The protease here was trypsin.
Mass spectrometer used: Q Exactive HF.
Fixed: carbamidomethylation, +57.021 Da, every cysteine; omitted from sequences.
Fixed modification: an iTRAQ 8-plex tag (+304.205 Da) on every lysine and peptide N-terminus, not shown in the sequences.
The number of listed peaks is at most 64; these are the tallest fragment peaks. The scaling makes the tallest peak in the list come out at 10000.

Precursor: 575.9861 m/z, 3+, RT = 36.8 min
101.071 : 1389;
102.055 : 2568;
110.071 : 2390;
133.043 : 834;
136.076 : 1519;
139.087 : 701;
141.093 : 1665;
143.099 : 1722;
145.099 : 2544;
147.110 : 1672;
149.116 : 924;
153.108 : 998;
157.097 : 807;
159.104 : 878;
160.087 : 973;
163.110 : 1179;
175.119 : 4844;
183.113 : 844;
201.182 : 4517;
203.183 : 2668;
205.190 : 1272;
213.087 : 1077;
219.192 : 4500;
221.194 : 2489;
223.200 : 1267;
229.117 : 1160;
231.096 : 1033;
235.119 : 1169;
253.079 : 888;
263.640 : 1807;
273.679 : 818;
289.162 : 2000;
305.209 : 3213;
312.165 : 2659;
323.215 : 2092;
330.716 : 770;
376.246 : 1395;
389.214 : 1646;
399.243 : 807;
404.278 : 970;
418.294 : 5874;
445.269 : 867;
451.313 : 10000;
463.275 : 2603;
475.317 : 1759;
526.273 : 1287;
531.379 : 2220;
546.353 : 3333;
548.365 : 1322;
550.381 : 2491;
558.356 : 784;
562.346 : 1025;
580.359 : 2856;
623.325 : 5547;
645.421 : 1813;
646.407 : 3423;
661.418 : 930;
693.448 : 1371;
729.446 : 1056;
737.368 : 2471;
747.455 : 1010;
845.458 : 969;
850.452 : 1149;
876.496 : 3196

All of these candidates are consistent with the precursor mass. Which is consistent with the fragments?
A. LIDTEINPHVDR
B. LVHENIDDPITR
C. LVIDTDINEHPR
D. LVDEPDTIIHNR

It is A, LIDTEINPHVDR. Matched b and y ions stand at 13 for A, 2 for B, 2 for C and 3 for D.

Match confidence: 99%
What each peak is: y_1 (175.119), y_3 (389.214), y_4 (526.273), y_4++ (263.640), y_5 (623.325), y_5++ (312.165), y_6 (737.368), y_7 (850.452), b_1 (418.294), b_2 (531.379), b_3 (646.407), b_4 (747.455), b_5 (876.496), b_4-H2O (729.446), Imm-E (102.055), Imm-H (110.071)